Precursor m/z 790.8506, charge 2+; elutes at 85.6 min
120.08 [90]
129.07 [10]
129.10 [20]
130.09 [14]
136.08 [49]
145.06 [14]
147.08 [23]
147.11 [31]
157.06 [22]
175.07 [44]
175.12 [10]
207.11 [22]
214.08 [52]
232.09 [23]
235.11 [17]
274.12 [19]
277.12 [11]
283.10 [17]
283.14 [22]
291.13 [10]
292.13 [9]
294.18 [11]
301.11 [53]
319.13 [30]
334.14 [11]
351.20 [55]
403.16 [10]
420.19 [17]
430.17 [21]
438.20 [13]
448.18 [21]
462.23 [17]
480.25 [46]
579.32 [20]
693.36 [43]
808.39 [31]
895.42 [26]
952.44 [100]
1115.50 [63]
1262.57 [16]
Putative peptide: SSGSFYGSN(+0.98)NVEGFK
Conf.: 90%
Alternative assignments: SSGSFYGSNN(+0.98)VEGFK 5%
The fragments leave the site open.
Calculated monoisotopic mass: 1579.6791 Da
Precursor mass error: +4.8 ppm
Matched intensity: 87%
Bond coverage: 13 of 14
Peak identities for the leading candidate: 120.08 [F immonium] | 129.10 [y1-H2O] | 130.09 [y1-NH3] | 136.08 [Y immonium] | 145.06 [internal SG] | 147.08 [a2] | 147.11 [y1] | 157.06 [b2-H2O] | 175.07 [b2] | 207.11 [internal SF-CO] | 214.08 [b3-H2O] | 232.09 [b3] | 235.11 [internal SF] | 291.13 [a4] | 292.13 [internal GSF] | 294.18 [y2] | 301.11 [b4-H2O] | 319.13 [b4] | 334.14 [internal EGF] | 351.20 [y3] | 448.18 [b5-H2O] | 462.23 [y4-H2O] | 480.25 [y4] | 579.32 [y5] | 693.36 [y6] | 808.39 [y7] | 895.42 [y8] | 952.44 [y9] | 1115.50 [y10] | 1262.57 [y11]

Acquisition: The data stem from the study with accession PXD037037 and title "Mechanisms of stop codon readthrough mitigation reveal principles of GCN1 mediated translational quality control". Organisms in this study: Caenorhabditis elegans and Homo sapiens. The protease used was trypsin. These are HCD spectra acquired on Q Exactive HF.